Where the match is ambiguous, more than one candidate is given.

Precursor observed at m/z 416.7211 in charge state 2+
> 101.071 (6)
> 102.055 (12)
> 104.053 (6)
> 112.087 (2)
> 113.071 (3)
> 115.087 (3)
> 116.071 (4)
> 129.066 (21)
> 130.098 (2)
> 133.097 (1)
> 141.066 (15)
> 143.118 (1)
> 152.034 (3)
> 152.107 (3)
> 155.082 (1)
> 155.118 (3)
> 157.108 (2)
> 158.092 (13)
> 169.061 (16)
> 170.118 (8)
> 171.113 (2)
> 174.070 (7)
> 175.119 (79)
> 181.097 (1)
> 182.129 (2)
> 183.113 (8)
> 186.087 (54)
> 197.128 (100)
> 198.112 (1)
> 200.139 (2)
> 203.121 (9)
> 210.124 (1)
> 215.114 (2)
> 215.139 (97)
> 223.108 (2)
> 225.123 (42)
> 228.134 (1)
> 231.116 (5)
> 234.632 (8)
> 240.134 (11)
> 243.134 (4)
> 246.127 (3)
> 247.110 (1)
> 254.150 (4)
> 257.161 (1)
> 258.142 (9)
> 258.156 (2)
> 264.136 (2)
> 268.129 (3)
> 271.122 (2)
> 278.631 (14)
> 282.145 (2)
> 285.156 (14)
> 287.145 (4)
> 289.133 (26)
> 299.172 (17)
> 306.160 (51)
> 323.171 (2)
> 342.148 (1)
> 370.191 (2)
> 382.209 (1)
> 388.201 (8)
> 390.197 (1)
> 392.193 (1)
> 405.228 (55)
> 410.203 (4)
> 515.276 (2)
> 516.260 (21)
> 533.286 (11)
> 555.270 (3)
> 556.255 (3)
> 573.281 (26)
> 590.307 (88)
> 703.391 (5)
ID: ELGQVMR - 99%
Modifications: none
Theoretical neutral mass: 831.4273 Da
Intensity explained: 70%
Bonds covered: 6 of 6
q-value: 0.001
Neutral mass: 831.428 Da
Order not fixed by the main ion series: none
Peak assignments: y1 (175.119) | y2 (306.160) | y3 (405.228) | y4 (533.286) | y5 (590.307) | y6 (703.391) | b2 (243.134) | y1-18 (157.108) | y1-17 (158.092) | y2-17 (289.133) | y3-17 (388.201) | y4-18 (515.276) | y4-17 (516.260) | y5-17 (573.281) | y5-17(2+) (287.145) | b2-18 (225.123) | b3-18 (282.145) | b4-18 (410.203) | a1 (102.055) | a2 (215.139) | internal-LG-28 (143.118) | internal-LG (171.113) | internal-GQ (186.087) | internal-QV-28 (200.139) | internal-VM-28 (203.121) | internal-QV (228.134) | internal-VM (231.116) | internal-GQV (285.156) | internal-LGQ (299.172) | immonium Q (101.071) | immonium M (104.053) | immonium R-17 (112.087)

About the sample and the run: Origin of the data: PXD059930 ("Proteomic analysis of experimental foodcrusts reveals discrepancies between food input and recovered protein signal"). The sample was digested using trypsin. Which instrument and fragmentation? Orbitrap Fusion and HCD.